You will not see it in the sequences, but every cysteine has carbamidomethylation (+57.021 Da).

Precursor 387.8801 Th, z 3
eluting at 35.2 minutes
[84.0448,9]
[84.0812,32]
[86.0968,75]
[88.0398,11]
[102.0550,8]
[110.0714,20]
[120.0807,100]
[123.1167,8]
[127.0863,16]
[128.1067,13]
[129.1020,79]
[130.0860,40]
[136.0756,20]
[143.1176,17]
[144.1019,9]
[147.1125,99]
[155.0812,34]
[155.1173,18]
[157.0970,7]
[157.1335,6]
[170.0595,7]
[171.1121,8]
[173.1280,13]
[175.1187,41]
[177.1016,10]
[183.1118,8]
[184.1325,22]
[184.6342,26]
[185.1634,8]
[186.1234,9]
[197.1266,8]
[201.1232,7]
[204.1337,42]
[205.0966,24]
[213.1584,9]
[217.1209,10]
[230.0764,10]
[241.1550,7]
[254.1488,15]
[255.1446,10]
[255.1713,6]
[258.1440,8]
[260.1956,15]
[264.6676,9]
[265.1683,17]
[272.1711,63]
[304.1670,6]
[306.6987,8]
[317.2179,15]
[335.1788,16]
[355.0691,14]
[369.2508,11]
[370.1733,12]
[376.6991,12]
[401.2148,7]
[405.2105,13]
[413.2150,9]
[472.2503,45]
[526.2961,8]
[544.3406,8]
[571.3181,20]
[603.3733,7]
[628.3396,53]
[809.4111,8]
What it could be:
- [+26.0157]-AGVVGPELHEK (favoured, 80%)
Peaks accounted for:
imm(E-H2O) 84.0448
imm(K-NH3) 84.0812
imm(L/I) 86.0968
imm(E) 102.0550
imm(H) 110.0714
a(2) 127.0863
y(1)-H2O 129.1020
y(1)-NH3 130.0860
y(1) 147.1125
b(2) 155.0812
b(3) 254.1488
y(2)-H2O 258.1440
y(6)++ 376.6991
y(7)++ 405.2105
y(3) 413.2150
y(4) 526.2961
y(7) 809.4111

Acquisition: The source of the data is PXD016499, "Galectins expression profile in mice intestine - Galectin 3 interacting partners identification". Sample source (organism): Mus musculus. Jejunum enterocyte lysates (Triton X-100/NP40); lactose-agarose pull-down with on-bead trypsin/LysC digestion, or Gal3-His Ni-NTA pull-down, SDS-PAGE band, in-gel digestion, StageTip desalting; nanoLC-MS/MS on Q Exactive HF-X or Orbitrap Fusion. Conditions of this sample: strain: C57BL/6; material: jejunum enterocytes. Digest: trypsin. The fragmentation method was HCD.